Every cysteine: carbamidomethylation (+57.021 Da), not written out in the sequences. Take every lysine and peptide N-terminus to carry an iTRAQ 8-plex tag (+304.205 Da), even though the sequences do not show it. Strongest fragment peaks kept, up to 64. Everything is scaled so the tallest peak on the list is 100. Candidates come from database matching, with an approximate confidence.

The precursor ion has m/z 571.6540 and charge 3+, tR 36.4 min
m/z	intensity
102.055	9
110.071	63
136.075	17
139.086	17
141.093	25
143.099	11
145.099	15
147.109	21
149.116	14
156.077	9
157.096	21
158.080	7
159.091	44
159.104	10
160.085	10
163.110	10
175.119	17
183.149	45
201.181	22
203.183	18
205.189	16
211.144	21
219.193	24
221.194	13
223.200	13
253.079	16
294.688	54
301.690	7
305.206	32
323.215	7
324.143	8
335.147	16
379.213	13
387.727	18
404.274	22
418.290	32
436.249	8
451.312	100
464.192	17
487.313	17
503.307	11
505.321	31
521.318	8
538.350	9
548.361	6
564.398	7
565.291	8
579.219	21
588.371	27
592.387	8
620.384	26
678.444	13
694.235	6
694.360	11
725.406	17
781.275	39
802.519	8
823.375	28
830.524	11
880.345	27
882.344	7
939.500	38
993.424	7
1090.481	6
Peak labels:
y1 451.312
y2 588.371
y2++ 294.688
y3++ 387.727
b1 418.290
b2 505.321
b4 725.406
b6 939.500
y3-NH3++ 379.213
b2-H2O 487.313
H immonium 110.071
Y immonium 136.075
W immonium 159.091
cleaved tag 305.206
Plausible peptides:
1) ISYGVDWHK 99%
Mods: only the fixed ones | Formula: C66[13C]14H121N19[15N]2O20 | Share of listed intensity explained: 41% | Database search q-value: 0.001

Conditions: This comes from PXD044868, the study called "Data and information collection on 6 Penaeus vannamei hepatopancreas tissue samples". The sample was sourced from Penaeus vannamei. Sample conditions: material: hepatopancreas; treatment: white spot syndrome virus infection; time: 12 h post infection. Cleaved with trypsin. Mass spectrometer used: Q Exactive HF.